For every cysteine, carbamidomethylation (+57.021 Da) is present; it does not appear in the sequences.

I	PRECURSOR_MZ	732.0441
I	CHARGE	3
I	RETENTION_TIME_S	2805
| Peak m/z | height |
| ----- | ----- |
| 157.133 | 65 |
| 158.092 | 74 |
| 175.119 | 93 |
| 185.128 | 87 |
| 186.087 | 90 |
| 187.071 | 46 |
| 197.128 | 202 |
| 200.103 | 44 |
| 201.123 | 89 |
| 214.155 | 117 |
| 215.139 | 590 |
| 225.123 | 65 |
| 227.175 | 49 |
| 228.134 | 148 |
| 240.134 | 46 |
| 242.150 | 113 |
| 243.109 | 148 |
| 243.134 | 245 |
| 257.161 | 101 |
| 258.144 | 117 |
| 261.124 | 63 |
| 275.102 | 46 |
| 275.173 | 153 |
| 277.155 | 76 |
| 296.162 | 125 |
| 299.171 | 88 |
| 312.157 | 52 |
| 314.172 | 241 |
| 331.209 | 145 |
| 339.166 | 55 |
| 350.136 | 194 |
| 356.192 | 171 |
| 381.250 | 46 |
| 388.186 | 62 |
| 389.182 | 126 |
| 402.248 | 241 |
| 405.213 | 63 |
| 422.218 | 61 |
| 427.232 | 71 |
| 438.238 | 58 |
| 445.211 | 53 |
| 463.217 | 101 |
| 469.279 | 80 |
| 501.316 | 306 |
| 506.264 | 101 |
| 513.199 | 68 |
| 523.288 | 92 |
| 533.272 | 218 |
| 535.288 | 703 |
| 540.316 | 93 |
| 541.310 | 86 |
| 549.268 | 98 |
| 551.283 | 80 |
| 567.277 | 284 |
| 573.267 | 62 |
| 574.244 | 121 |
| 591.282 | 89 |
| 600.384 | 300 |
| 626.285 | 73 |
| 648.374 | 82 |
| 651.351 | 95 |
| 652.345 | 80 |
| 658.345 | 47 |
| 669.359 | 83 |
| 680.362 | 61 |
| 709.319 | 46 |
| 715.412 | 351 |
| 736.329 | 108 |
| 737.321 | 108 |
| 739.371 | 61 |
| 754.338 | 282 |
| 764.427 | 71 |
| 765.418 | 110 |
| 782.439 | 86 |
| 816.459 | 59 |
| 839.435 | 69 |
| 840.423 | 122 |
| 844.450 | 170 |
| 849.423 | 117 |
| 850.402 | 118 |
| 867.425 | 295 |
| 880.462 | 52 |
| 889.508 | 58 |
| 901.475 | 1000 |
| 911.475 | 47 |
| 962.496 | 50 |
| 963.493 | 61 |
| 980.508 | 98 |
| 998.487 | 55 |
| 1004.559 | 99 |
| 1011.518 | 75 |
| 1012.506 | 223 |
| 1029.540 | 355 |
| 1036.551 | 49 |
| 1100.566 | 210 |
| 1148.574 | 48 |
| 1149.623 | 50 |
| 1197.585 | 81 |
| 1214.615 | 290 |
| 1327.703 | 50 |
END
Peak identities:
y1 175.12
y3 331.21
y4 402.25
y5 501.32
y6 600.38
y7 715.41
y8 844.45
y9 901.48
y10 1029.54
y11 1100.57
y12 1214.62
y13 1327.70
b2 242.15
b3 405.21
b5 591.28
b6 754.34
b7 867.43
b8 980.51
y1-NH3 158.09
y2-NH3 257.16
y10-H2O 1011.52
y10-NH3 1012.51
y10-H2O²⁺ 506.26
y12-NH3 1197.59
b2-NH3 225.12
b3-NH3 388.19
b4-NH3 445.21
b5-H2O 573.27
b5-NH3 574.24
b6-H2O 736.33
b6-NH3 737.32
b7-H2O 849.42
b7-NH3 850.40
b8-H2O 962.50
b8-NH3 963.49
b10-NH3 1148.57
a2 214.16
a7 839.44
NA internal 186.09
GE internal 187.07
AQ internal 200.10
LI internal 227.18
IN internal 228.13
IY internal 277.16
INA internal 299.17
DVV internal 314.17
YGE internal 350.14
INAQ internal 427.23
IYGE internal 463.22
YGEY internal 513.20
Match: QIYGEYLINAQGEDVVAGVR
Confidence in the match: very high, 99%
Mods: none | Formula: C97H152N26O32 | Calculated mass: 2193.1066 Da | Share of listed intensity explained: 56% | Backbone bonds with an ion: 16 of 19 | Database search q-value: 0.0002 | Protein's organism: Anaerostipes caccae | Precursor neutral mass: 2193.110 Da | Order taken from the database: Q1-I2, G4-E5, G18-V19

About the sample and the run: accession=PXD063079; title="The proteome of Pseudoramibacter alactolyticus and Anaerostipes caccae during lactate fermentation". Species in the dataset: Anaerostipes caccae and Pseudoramibacter alactolyticus. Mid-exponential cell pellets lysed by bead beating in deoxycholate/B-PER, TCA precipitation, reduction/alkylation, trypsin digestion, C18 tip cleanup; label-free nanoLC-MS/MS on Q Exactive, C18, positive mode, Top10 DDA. Experimental condition: material: cells; time: mid-exponential phase. Protease: trypsin. Tandem mass spectra were obtained on Q Exactive by means of HCD fragmentation.